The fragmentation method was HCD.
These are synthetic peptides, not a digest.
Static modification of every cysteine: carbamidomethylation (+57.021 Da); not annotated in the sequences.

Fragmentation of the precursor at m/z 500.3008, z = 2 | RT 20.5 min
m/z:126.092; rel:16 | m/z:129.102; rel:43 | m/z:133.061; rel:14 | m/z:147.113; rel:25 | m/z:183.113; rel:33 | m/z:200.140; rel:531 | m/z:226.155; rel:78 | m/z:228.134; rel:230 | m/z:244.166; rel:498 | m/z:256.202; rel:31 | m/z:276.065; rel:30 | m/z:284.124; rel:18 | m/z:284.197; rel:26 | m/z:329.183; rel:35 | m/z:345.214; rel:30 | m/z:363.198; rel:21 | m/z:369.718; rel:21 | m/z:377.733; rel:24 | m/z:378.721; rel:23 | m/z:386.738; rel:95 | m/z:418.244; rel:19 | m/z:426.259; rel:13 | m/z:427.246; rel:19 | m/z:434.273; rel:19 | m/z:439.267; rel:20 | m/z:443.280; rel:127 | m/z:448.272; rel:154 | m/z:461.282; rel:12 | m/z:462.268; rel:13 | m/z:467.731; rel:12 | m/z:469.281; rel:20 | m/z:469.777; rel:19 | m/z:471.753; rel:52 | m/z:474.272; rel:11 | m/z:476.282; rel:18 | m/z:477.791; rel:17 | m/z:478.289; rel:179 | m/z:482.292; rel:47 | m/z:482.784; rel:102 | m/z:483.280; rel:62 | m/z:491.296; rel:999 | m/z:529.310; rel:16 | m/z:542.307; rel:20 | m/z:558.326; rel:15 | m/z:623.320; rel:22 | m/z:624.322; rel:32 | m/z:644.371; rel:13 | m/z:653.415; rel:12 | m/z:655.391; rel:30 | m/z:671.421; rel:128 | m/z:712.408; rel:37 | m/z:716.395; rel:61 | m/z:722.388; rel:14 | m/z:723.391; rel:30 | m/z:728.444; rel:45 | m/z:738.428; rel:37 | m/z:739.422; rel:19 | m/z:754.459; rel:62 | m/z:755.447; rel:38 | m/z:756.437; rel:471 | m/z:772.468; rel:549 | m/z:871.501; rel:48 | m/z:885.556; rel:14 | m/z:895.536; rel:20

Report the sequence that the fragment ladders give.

The precursor ion (m/z 500.3008, charge 2+) has a neutral mass of 998.587 Da.

From a start of water plus a proton (19.018), the y ions read from the C-terminal end:
y1 147.113: +128.095 = K
y2 244.166: +97.053 = P
y3 345.214: +101.048 = T
y(n) 671.421: +326.207 = residues not identified by this step
y(n) 772.468: +101.047 = T
y(n) 885.556: +113.088 = L/I
Mass difference, last y ion to MH+: 114.04 = N

The b ladder begins at 1.007 (a proton) and is read from the N-terminus:
b2 228.134: +227.127 = a gap consistent with A + R, or L/I + N, or Q + V
b3 329.183: +101.049 = T
b5 542.307: +213.124 = a gap consistent with G + R, or N + V
b6 655.391: +113.084 = L/I
b7 756.437: +101.046 = T
Step from the final b ion to the whole peptide (MH+ - H2O): 225.15 = a gap consistent with K + P

Reading, N- to C-terminus: NLT<gap 213.124>LTPK (unresolved stretches are given as masses). Read L as L or I.

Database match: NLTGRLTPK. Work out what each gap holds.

Gap 213.124 -> GR (213.123)
Peptide mass: 998.587 Da (calculated).

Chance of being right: 0.99
Peak labels:
  491.30 precursor-18^2
  772.47 y7
  200.14 a2
  244.17 y2
  756.44 b7
  228.13 b2
  671.42 y6
  443.28 y8^2
  386.74 y7^2
  226.16 y2-18
  754.46 y7-18
  728.44 a7
  129.10 y1-18
  755.45 y7-17
  738.43 b7-18
  329.18 b3
  345.21 y3
  655.39 b6
  147.11 y1
  377.73 y7-18^2
  378.72 b7^2
  369.72 b7-18^2
  542.31 b5
  434.27 y8-18^2
  418.24 b8-18^2
  427.25 b8^2
  885.56 y8
  653.42 y6-18